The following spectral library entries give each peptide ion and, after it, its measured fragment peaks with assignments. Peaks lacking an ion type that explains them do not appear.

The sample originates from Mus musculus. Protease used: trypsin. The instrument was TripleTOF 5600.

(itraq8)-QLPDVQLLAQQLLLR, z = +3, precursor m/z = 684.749
175.119	32	y1
213.086	33	int(PD)
288.203	14	y2
312.154	10	int(PDV)
328.161	14	int(AQQ)
401.286	12	y3
433.266	100	b1
440.213	14	int(PDVQ)
441.245	9	int(LAQQ)
514.370	16	y4
518.354	15	a2
546.350	92	b2
642.427	22	y5
753.466	9	y6-NH3
758.430	86	b4
770.486	37	y6
841.525	84	y7
857.502	30	b5
954.608	54	y8
985.553	60	b6
1067.688	35	y9
1098.631	15	b7
1195.744	12	y10
ID confidence: almost certain

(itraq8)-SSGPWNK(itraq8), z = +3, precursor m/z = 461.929
392.241	16	b1
451.317	24	y1
479.273	18	b2
508.298	11	a3
518.283	43	b3-H2O
536.295	100	b3
565.357	31	y2
751.441	7	y3
ID confidence: almost certain